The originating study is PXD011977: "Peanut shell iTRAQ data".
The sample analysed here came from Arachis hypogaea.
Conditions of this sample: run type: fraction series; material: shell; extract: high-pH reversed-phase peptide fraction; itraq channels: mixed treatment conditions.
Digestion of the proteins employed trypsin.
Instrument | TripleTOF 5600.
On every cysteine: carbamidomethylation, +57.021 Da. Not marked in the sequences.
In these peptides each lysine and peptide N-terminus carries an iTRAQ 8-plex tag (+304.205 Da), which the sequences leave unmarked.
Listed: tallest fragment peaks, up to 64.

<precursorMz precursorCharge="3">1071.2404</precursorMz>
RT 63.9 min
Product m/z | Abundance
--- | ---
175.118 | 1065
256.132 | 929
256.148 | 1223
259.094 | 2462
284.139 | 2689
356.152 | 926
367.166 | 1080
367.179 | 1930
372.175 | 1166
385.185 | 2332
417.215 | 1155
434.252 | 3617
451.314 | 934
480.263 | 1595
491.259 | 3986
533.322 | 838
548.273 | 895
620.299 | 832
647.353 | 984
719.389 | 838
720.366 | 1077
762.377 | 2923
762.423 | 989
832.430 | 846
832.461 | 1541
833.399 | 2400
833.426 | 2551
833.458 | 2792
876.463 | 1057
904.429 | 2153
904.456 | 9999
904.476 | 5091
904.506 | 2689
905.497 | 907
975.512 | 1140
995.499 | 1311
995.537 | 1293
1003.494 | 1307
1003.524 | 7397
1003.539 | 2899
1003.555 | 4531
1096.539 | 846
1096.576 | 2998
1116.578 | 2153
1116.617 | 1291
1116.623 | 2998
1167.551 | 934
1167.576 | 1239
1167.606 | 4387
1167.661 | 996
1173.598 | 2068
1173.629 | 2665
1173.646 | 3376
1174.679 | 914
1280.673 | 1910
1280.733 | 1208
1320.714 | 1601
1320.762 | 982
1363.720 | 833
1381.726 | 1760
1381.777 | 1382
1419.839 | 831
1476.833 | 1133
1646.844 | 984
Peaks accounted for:
175.118,y1
491.259,y5
620.299,y6
832.461,y8
995.499,y9
1096.576,y10
1167.606,y11
1280.673,y12
1381.726,y13
434.252,b1
533.322,b2
833.426,b6
904.476,b7
1003.539,b8
1116.623,b9
1173.646,b10
1320.714,b11
417.215,y4-NH3
1363.720,y13-H2O
1646.844,y15-H2O
367.179,int PWT-H2O
385.185,int PWT
Best candidate: EVGGDAAVLGFVGAPWTIATYIVEGGTTR
Probability: 99%
Other contenders: none in contention
Modified residues: only the fixed ones; Molecular formula: C139[13C]7H227N36[15N]O44; Backbone bonds with an ion: 17 of 28; Precursor neutral mass: 3210.699 Da; Order taken from the database: G3-A6, V12-W16, I22-V23, G25-T28